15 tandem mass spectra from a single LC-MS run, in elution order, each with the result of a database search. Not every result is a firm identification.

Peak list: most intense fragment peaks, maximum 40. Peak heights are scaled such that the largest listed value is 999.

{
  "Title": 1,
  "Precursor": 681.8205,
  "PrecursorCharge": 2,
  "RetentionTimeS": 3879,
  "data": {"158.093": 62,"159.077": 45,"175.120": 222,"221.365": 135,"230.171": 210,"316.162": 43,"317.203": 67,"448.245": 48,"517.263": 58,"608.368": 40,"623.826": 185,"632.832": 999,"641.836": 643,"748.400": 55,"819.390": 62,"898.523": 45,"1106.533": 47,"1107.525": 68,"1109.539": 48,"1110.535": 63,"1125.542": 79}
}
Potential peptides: {"(+229.16)-SMS(+79.97)ASSGLSAR": "95%"}
Chemical formula: C48[13C]4H93N15[15N]O22PS
Precursor mass error: +3.8 ppm
Observed mass: 1361.626 Da
Assigned peaks:
| m/z | ion |
|---|---|
| 175.120 | y1 +R |
| 748.400 | y8 |
| 317.203 | b1 +(+229.16)-S |
| 448.245 | b2 +M |
| 158.093 | y1-17 |
| 316.162 | y3-17 |
| 517.263 | b3-98 |
| 819.390 | b7-98 |
| 632.832 | precursor-98^2+ |
| 159.077 | internal AS |
| 230.171 | whole tag |

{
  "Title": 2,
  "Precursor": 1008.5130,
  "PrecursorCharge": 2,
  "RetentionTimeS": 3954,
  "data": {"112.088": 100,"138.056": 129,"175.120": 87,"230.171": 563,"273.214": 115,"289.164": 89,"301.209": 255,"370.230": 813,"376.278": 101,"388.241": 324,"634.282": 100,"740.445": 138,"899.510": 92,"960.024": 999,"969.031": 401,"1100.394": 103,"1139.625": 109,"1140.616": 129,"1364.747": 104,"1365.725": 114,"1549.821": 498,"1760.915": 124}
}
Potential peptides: {"(+229.16)-AS(+79.97)PSPQPSSQPLQINR": "55%", "(+229.16)-ASPS(+79.97)PQPSSQPLQINR": "35%"}
Observed mass: 2015.011 Da
Assigned peaks (first sequence):
| m/z | ion |
|---|---|
| 175.120 | y1 +R |
| 289.164 | y2 +N |
| 740.445 | y6 |
| 1139.625 | y10 |
| 1364.747 | y12 +PQ |
| 301.209 | b1 +(+229.16)-A |
| 370.230 | b2-98 |
| 634.282 | b4-18 |
| 273.214 | a1 |
| 112.088 | imm R-17 |
| 230.171 | whole tag |

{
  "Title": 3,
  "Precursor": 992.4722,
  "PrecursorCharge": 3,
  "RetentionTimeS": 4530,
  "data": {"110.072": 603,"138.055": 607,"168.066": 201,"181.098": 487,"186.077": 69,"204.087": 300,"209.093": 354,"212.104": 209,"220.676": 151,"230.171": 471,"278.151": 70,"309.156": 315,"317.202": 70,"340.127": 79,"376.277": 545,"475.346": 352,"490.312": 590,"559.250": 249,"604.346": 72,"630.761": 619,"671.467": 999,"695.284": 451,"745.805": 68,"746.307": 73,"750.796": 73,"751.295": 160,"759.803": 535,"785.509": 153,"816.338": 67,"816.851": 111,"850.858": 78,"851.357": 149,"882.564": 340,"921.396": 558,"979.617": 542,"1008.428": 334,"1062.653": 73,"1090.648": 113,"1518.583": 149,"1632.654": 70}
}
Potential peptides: {"(+229.16)-SNSQC(+57.02)DSHDEEIS(+79.97)PTPPNPVVK(+229.16)": "65%", "(+229.16)-SNSQC(+57.02)DSHDEEISPT(+79.97)PPNPVVK(+229.16)": "35%"}
Observed mass: 2974.395 Da
Assigned peaks (first sequence):
| m/z | ion |
|---|---|
| 376.277 | y1 +K(+229.16) |
| 475.346 | y2 +V |
| 671.467 | y4 +PV |
| 785.509 | y5 +N |
| 882.564 | y6 +P |
| 979.617 | y7 +P |
| 490.312 | y7^2+ |
| 317.202 | b1 +(+229.16)-S |
| 921.396 | b6 |
| 1008.428 | b7 +S |
| 630.761 | b9^2+ +HD |
| 695.284 | b10^2+ +E |
| 759.803 | b11^2+ +E |
| 1062.653 | y8-18 |
| 750.796 | b11-18^2+ |
| 751.295 | b11-17^2+ |
| 850.858 | b13-98^2+ |
| 212.104 | internal PN |
| 309.156 | internal PPN |
| 340.127 | internal DSH |
| 604.346 | internal PPNPVV |
| 110.072 | imm H |
| 230.171 | whole tag |
| 851.357 | b13-98^2+ isotope |

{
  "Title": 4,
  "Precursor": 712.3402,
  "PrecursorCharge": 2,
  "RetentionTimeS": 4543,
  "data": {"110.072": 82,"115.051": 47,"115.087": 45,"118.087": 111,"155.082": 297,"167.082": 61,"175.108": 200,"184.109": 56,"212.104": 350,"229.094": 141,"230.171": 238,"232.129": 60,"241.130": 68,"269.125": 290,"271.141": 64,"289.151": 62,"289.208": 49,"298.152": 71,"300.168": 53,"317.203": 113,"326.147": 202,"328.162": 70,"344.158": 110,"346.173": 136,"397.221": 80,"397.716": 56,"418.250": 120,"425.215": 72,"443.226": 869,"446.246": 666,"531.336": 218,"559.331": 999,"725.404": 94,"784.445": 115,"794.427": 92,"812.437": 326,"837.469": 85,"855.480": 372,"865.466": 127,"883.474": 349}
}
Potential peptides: {"(+229.16)-SELPS(+79.97)SAPGGGGV": "50%", "(+229.16)-SELPSS(+79.97)APGGGGV": "45%"}
Observed mass: 1422.666 Da
Assigned peaks (first sequence):
| m/z | ion |
|---|---|
| 118.087 | y1 +V |
| 175.108 | y2 +G |
| 232.129 | y3 +G |
| 289.151 | y4 +G |
| 346.173 | y5 +G |
| 443.226 | y6 +P |
| 317.203 | b1 +(+229.16)-S |
| 446.246 | b2 +E |
| 559.331 | b3 +L |
| 271.141 | y4-18 |
| 725.404 | b5-98 |
| 812.437 | b6-98 |
| 883.474 | b7-98 |
| 289.208 | a1 |
| 418.250 | a2 |
| 531.336 | a3 |
| 115.051 | internal GG |
| 155.082 | internal PG |
| 212.104 | internal PGG |
| 229.094 | internal GGGG |
| 269.125 | internal PGGG |
| 326.147 | internal PGGGG |
| 230.171 | whole tag |

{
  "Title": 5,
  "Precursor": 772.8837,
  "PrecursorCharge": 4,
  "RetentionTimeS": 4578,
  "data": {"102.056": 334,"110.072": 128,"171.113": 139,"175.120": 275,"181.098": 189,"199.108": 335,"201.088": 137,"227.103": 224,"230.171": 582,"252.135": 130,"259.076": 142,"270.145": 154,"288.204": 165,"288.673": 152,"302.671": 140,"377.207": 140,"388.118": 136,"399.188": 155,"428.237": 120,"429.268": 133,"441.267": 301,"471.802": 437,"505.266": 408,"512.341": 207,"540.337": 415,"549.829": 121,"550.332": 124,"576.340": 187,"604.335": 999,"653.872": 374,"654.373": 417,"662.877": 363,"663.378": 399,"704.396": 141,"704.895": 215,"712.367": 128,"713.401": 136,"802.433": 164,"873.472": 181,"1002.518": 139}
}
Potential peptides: {"(+229.16)-M(+15.99)QVPTAEEM(+15.99)SSLTPESS(+79.97)PELAK(+229.16)R": "80%", "(+229.16)-M(+15.99)QVPTAEEM(+15.99)SSLTPES(+79.97)SPELAK(+229.16)R": "20%"}
Observed mass: 3087.506 Da
Assigned peaks (first sequence):
| m/z | ion |
|---|---|
| 175.120 | y1 +R |
| 471.802 | y6^2+ |
| 377.207 | b1 +(+229.16)-M(+15.99) |
| 505.266 | b2 +Q |
| 604.335 | b3 +V |
| 802.433 | b5 +PT |
| 873.472 | b6 +A |
| 1002.518 | b7 +E |
| 549.829 | y8-98^2+ |
| 662.877 | y10-98^2+ |
| 713.401 | y11-98^2+ |
| 441.267 | b2-64 |
| 540.337 | b3-64 |
| 576.340 | a3 |
| 252.135 | internal PTA-18 |
| 270.145 | internal PTA |
| 399.188 | internal PTAE |
| 102.056 | imm E |
| 230.171 | whole tag |
| 550.332 | y8-98^2+ isotope |
| 663.378 | y10-98^2+ isotope |

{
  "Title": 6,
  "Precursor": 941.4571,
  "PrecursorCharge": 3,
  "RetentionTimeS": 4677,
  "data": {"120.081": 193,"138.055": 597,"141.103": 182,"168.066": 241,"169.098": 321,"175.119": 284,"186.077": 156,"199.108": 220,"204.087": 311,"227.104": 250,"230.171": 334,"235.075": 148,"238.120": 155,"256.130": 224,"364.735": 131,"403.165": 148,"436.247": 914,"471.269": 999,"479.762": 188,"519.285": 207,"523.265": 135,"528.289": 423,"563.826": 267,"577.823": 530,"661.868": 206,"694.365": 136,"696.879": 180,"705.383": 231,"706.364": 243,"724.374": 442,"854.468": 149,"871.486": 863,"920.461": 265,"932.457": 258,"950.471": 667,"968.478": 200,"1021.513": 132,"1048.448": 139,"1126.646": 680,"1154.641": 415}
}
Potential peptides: {"(+229.16)-SRSPVDSPVPASM(+15.99)FAPEPSS(+79.97)PGAAR": "75%", "(+229.16)-SRSPVDSPVPASM(+15.99)FAPEPS(+79.97)SPGAAR": "15%"}
Observed mass: 2821.349 Da
Assigned peaks (first sequence):
| m/z | ion |
|---|---|
| 175.119 | y1 +R |
| 471.269 | y5 |
| 1048.448 | y10 |
| 871.486 | b6 |
| 436.247 | b6^2+ |
| 479.762 | b7^2+ +S |
| 528.289 | b8^2+ +P |
| 1154.641 | b9 +V |
| 577.823 | b9^2+ |
| 661.868 | b11^2+ +PA |
| 705.383 | b12^2+ +S |
| 724.374 | y8-98 |
| 403.165 | y8-17^2+ |
| 950.471 | y10-98 |
| 1021.513 | y11-98 |
| 519.285 | b8-18^2+ |
| 1126.646 | a9 |
| 141.103 | internal PA-28 |
| 169.098 | internal PA |
| 199.108 | internal PE-28 |
| 227.104 | internal PE |
| 235.075 | internal SM(+15.99) |
| 238.120 | internal PAS-18 |
| 256.130 | internal PAS |
| 120.081 | imm F |
| 230.171 | whole tag |

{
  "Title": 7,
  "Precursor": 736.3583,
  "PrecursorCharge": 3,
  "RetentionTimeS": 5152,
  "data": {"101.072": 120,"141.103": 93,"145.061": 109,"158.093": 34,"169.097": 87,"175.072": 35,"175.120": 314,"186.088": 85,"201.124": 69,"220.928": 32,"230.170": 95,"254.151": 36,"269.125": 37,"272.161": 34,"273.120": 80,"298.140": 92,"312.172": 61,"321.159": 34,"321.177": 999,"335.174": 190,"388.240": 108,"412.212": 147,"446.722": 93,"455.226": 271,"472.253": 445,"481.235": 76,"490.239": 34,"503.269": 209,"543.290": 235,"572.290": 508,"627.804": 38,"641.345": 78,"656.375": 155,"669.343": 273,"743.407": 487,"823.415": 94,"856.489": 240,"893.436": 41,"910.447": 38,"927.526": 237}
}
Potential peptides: {"(+229.16)-SADS(+79.97)PPGSSGQALSLAPAER": "99%"}
Chemical formula: C86[13C]4H149N25[15N]O36P
Precursor mass error: +2.7 ppm
Observed mass: 2206.053 Da
Assigned peaks:
| m/z | ion |
|---|---|
| 175.120 | y1 +R |
| 472.253 | y4 +PAE |
| 543.290 | y5 +A |
| 656.375 | y6 +L |
| 743.407 | y7 +S |
| 856.489 | y8 +L |
| 927.526 | y9 +A |
| 388.240 | b2 +(+229.16)-SA |
| 503.269 | b3 +D |
| 158.093 | y1-17 |
| 455.226 | y4-17 |
| 572.290 | b4-98 |
| 669.343 | b5-98 |
| 823.415 | b7-98 |
| 910.447 | b8-98 |
| 141.103 | internal AP-28 |
| 145.061 | internal GS |
| 169.097 | internal AP |
| 175.072 | internal SS |
| 186.088 | internal GQ |
| 201.124 | internal LS |
| 254.151 | internal ALS-18 |
| 272.161 | internal ALS |
| 273.120 | internal SGQ |
| 298.140 | internal PAE |
| 101.072 | imm Q |
| 230.170 | whole tag |

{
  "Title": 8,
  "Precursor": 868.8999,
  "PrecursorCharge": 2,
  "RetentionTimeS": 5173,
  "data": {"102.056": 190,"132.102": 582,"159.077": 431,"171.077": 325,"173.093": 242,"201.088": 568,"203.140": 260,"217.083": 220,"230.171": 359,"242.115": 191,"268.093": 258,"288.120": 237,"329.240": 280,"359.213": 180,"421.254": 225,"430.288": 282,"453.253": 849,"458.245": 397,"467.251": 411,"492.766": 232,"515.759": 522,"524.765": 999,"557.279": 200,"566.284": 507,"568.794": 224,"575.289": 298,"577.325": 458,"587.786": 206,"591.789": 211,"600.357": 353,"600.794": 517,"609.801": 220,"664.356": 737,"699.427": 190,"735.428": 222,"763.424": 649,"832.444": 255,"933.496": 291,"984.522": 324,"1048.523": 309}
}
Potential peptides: {"(+229.16)-VTM(+15.99)SVS(+79.97)TDTSAEAL": "70%", "(+229.16)-VTM(+15.99)SVST(+79.97)DTSAEAL": "25%"}
Observed mass: 1735.785 Da
Assigned peaks (first sequence):
| m/z | ion |
|---|---|
| 132.102 | y1 +L |
| 203.140 | y2 +A |
| 329.240 | b1 +(+229.16)-V |
| 430.288 | b2 +T |
| 577.325 | b3 +M(+15.99) |
| 664.356 | b4 +S |
| 763.424 | b5 +V |
| 600.357 | b4-64 |
| 699.427 | b5-64 |
| 832.444 | b6-98 |
| 933.496 | b7-98 |
| 1048.523 | b8-98 |
| 735.428 | a5 |
| 288.120 | internal SAE |
| 102.056 | imm E |
| 230.171 | whole tag |

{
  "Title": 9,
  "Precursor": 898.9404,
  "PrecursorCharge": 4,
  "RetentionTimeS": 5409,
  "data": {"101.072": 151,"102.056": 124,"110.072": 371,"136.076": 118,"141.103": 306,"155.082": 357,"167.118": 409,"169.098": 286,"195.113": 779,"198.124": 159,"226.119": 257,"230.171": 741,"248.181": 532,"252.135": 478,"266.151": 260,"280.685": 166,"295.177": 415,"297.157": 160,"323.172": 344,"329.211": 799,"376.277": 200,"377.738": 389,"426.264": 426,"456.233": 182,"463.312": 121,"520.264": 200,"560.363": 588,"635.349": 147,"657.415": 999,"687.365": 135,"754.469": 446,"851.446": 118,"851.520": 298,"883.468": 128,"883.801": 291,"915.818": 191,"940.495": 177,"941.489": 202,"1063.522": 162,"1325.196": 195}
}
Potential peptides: {"(+229.16)-M(+15.99)GRFPVREDLS(+79.97)DVTDEDTGPAQPPPPSK(+229.16)": "25%", "(+229.16)-M(+15.99)GRFPVREDLSDVT(+79.97)DEDTGPAQPPPPSK(+229.16)": "20%", "(+229.16)-M(+15.99)GRFPVREDLSDVTDEDT(+79.97)GPAQPPPPSK(+229.16)": "15%"}
Observed mass: 3591.732 Da
Assigned peaks (first sequence):
| m/z | ion |
|---|---|
| 376.277 | y1 +K(+229.16) |
| 463.312 | y2 +S |
| 560.363 | y3 +P |
| 280.685 | y3^2+ |
| 657.415 | y4 +P |
| 329.211 | y4^2+ |
| 754.469 | y5 +P |
| 377.738 | y5^2+ |
| 851.520 | y6 +P |
| 426.264 | y6^2+ |
| 226.119 | internal GPA |
| 297.157 | internal PAQ |
| 323.172 | internal QPP |
| 101.072 | imm Q |
| 102.056 | imm E |
| 230.171 | whole tag |

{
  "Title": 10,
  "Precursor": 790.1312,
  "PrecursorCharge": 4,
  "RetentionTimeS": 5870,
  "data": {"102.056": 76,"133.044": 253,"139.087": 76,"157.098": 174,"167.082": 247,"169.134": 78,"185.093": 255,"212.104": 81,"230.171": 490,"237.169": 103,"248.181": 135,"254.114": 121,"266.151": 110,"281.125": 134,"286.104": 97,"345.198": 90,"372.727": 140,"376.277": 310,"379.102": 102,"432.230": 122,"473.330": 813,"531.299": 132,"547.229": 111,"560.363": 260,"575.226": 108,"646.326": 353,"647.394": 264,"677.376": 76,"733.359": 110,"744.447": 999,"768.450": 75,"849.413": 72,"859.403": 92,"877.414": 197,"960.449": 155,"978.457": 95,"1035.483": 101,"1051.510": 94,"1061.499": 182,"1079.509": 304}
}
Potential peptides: {"(+229.16)-DSVDSGSTTPNS(+79.97)PVSESALC(+57.02)IPSSPK(+229.16)": "70%", "(+229.16)-DSVDSGSTTPNSPVS(+79.97)ESALC(+57.02)IPSSPK(+229.16)": "15%", "(+229.16)-DSVDSGSTTPNSPVSES(+79.97)ALC(+57.02)IPSSPK(+229.16)": "10%"}
Observed mass: 3156.496 Da
Assigned peaks (first sequence):
| m/z | ion |
|---|---|
| 376.277 | y1 +K(+229.16) |
| 473.330 | y2 +P |
| 237.169 | y2^2+ |
| 560.363 | y3 +S |
| 647.394 | y4 +S |
| 744.447 | y5 +P |
| 372.727 | y5^2+ |
| 345.198 | b1 +(+229.16)-D |
| 432.230 | b2 +S |
| 531.299 | b3 +V |
| 646.326 | b4 +D |
| 733.359 | b5 +S |
| 877.414 | b7 +GS |
| 978.457 | b8 +T |
| 1079.509 | b9 +T |
| 859.403 | b7-18 |
| 960.449 | b8-18 |
| 1061.499 | b9-18 |
| 849.413 | a7 |
| 1051.510 | a9 |
| 157.098 | internal PS-28 |
| 167.082 | internal PS-18 |
| 185.093 | internal PS |
| 212.104 | internal PN |
| 379.102 | internal PNS(+79.97) |
| 575.226 | internal PNS(+79.97)PV |
| 102.056 | imm E |
| 133.044 | imm C(cam) |
| 230.171 | whole tag |

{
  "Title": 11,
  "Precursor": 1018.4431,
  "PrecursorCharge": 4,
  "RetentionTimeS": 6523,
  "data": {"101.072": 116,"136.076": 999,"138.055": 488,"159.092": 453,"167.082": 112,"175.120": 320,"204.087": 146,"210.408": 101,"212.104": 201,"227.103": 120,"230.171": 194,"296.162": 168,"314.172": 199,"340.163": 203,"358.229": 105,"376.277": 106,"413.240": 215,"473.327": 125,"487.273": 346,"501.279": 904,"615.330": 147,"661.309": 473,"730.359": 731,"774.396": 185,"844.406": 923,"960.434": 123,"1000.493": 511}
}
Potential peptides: {"(+229.16)-GAEQDNPNQYSWGENYAASSGLM(+15.99)STS(+79.97)PELC(+57.02)PTQR": "45%", "(+229.16)-GAEQDNPNQYSWGENYAASSGLM(+15.99)S(+79.97)TSPELC(+57.02)PTQR": "10%", "(+229.16)-GAEQDNPNQYSWGENYAASSGLM(+15.99)ST(+79.97)SPELC(+57.02)PTQR": "5%", "(+229.16)-GAEQDNPNQYSWGENYAAS(+79.97)SGLM(+15.99)STSPELC(+57.02)PTQR": "5%"}
Observed mass: 4069.743 Da
Assigned peaks (first sequence):
| m/z | ion |
|---|---|
| 175.120 | y1 +R |
| 501.279 | y4 +PTQ |
| 661.309 | y5 +C(+57.02) |
| 774.396 | y6 +L |
| 1000.493 | y8 +PE |
| 358.229 | b2 +(+229.16)-GA |
| 487.273 | b3 +E |
| 615.330 | b4 +Q |
| 730.359 | b5 +D |
| 844.406 | b6 +N |
| 212.104 | internal NP |
| 227.103 | internal PE |
| 340.163 | internal PNQ |
| 101.072 | imm Q |
| 136.076 | imm Y |
| 159.092 | imm W |
| 230.171 | whole tag |

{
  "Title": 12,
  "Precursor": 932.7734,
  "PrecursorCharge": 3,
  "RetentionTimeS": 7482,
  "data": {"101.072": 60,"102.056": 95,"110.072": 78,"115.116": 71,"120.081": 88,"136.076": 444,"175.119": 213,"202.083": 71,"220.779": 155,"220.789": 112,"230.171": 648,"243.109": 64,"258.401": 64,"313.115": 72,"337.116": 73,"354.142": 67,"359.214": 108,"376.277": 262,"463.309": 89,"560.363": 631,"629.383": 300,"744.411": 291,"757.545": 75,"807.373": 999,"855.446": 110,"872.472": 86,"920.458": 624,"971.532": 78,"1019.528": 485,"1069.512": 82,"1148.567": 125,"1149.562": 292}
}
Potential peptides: {"(+229.16)-EFGEDLVEQNSSYVQDS(+79.97)PSK(+229.16)": "99%"}
Chemical formula: C112[13C]8H185N26[15N]2O46P
Precursor mass error: +1.4 ppm
Observed mass: 2795.298 Da
Assigned peaks:
| m/z | ion |
|---|---|
| 376.277 | y1 +K(+229.16) |
| 463.309 | y2 +S |
| 560.363 | y3 +P |
| 1069.512 | y7 |
| 359.214 | b1 +(+229.16)-E |
| 807.373 | b5 |
| 920.458 | b6 +L |
| 1019.528 | b7 +V |
| 1148.567 | b8 +E |
| 629.383 | y4-98 |
| 744.411 | y5-98 |
| 872.472 | y6-98 |
| 971.532 | y7-98 |
| 202.083 | internal NS |
| 243.109 | internal QN |
| 101.072 | imm Q |
| 102.056 | imm E |
| 120.081 | imm F |
| 136.076 | imm Y |
| 230.171 | whole tag |

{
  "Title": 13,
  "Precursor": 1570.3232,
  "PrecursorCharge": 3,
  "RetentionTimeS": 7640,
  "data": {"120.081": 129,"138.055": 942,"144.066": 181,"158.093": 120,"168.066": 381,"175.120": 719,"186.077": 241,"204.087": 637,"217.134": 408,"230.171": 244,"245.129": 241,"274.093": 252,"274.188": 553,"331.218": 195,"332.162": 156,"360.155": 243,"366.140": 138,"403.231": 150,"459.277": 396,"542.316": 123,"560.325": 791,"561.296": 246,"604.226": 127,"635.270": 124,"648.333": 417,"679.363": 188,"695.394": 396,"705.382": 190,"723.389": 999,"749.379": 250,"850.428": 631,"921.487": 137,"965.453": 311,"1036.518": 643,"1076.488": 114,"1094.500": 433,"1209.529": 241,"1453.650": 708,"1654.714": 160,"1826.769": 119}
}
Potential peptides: {"(+229.16)-TQTYPTDWS(+79.97)DDESNNPFSSTDANGDSNPFDEDTTSGTEVR": "35%", "(+229.16)-TQTYPTDWSDDES(+79.97)NNPFSSTDANGDSNPFDEDTTSGTEVR": "15%", "(+229.16)-TQTYPTDWSDDESNNPFS(+79.97)STDANGDSNPFDEDTTSGTEVR": "15%", "(+229.16)-TQTYPTDWSDDESNNPFSS(+79.97)TDANGDSNPFDEDTTSGTEVR": "15%"}
Observed mass: 4707.948 Da
Assigned peaks (first sequence):
| m/z | ion |
|---|---|
| 175.120 | y1 +R |
| 274.188 | y2 +V |
| 403.231 | y3 +E |
| 561.296 | y5 +GT |
| 648.333 | y6 +S |
| 749.379 | y7 +T |
| 850.428 | y8 +T |
| 965.453 | y9 +D |
| 1094.500 | y10 +E |
| 1209.529 | y11 +D |
| 1453.650 | y13 +PF |
| 1654.714 | y15 +SN |
| 1826.769 | y17 +GD |
| 331.218 | b1 +(+229.16)-T |
| 459.277 | b2 +Q |
| 560.325 | b3 +T |
| 723.389 | b4 +Y |
| 921.487 | b6 +PT |
| 1036.518 | b7 +D |
| 158.093 | y1-17 |
| 1076.488 | y10-18 |
| 542.316 | b3-18 |
| 705.382 | b4-18 |
| 695.394 | a4 |
| 217.134 | internal PF-28 |
| 245.129 | internal PF |
| 332.162 | internal PFS |
| 360.155 | internal PFD |
| 604.226 | internal PFDED |
| 635.270 | internal PFSSTD |
| 120.081 | imm F |
| 230.171 | whole tag |

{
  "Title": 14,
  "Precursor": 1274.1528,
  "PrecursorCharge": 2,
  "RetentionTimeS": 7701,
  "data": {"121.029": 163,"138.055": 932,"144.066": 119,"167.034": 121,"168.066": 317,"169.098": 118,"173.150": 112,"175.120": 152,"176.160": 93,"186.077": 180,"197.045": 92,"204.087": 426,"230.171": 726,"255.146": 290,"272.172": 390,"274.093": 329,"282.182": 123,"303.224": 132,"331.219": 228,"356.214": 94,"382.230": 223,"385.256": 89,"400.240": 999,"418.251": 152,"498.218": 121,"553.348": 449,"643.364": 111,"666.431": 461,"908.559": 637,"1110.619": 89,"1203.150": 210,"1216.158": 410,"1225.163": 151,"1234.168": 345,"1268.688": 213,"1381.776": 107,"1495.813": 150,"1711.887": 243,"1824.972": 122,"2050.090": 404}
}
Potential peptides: {"(+229.16)-TS(+79.97)PQLSENLGTSDLELPAIPR": "98%"}
Chemical formula: C104[13C]4H181N27[15N]O40P
Precursor mass error: +3.1 ppm
Observed mass: 2546.291 Da
Assigned peaks:
| m/z | ion |
|---|---|
| 175.120 | y1 +R |
| 272.172 | y2 +P |
| 385.256 | y3 +I |
| 553.348 | y5 +PA |
| 666.431 | y6 +L |
| 908.559 | y8 +LE |
| 1110.619 | y10 +SD |
| 1268.688 | y12 +GT |
| 1381.776 | y13 +L |
| 1495.813 | y14 +N |
| 1711.887 | y16 +SE |
| 1824.972 | y17 +L |
| 2050.090 | y19 +PQ |
| 331.219 | b1 +(+229.16)-T |
| 498.218 | b2 +S(+79.97) |
| 255.146 | y2-17 |
| 400.240 | b2-98 |
| 303.224 | a1 |
| 1225.163 | precursor-98^2+ |
| 169.098 | internal PA |
| 282.182 | internal LPA |
| 230.171 | whole tag |

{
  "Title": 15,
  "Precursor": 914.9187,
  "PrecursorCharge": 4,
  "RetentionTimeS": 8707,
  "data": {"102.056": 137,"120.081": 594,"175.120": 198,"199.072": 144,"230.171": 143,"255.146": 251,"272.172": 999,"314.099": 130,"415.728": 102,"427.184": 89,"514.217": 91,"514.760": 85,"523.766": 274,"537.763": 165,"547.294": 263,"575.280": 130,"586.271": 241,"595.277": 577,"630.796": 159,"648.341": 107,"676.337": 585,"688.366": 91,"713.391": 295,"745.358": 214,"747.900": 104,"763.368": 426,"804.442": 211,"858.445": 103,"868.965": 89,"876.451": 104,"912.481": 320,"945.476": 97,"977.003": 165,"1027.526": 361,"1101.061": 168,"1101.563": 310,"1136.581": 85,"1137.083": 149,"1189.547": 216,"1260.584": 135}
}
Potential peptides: {"(+229.16)-STEESLS(+79.97)EDAFTESELS(+79.97)PIREELLSSEPR": "99%"}
Chemical formula: C145[13C]4H241N36[15N]O65P2
Precursor mass error: +5.1 ppm
Observed mass: 3655.646 Da
Assigned peaks:
| m/z | ion |
|---|---|
| 175.120 | y1 +R |
| 272.172 | y2 +P |
| 575.280 | y5 +SSE |
| 688.366 | y6 +L |
| 713.391 | y12^2+ |
| 547.294 | b3 +(+229.16)-STE |
| 676.337 | b4 +E |
| 763.368 | b5 +S |
| 876.451 | b6 +L |
| 255.146 | y2-17 |
| 912.481 | y8-18 |
| 747.900 | y13-98^2+ |
| 804.442 | y14-98^2+ |
| 868.965 | y15-98^2+ |
| 977.003 | y17-98^2+ |
| 1027.526 | y18-98^2+ |
| 1101.061 | y19-98^2+ |
| 1136.581 | y20-98^2+ |
| 745.358 | b5-18 |
| 858.445 | b6-18 |
| 945.476 | b7-98 |
| 1189.547 | b9-98 |
| 1260.584 | b10-98 |
| 648.341 | a4 |
| 102.056 | imm E |
| 120.081 | imm F |
| 230.171 | whole tag |
| 1101.563 | y19-98^2+ isotope |
| 1137.083 | y20-98^2+ isotope |

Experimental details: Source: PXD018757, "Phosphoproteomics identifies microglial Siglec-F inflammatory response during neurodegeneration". The specimen is from Mus musculus. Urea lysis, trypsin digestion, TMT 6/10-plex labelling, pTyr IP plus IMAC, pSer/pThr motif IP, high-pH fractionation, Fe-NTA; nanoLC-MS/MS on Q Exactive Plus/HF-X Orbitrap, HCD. Conditions of this sample: method: TMT labelled, phosphopeptide enrichment, LC-MS/MS. The proteins had been digested by trypsin. Fragmentation mode: HCD.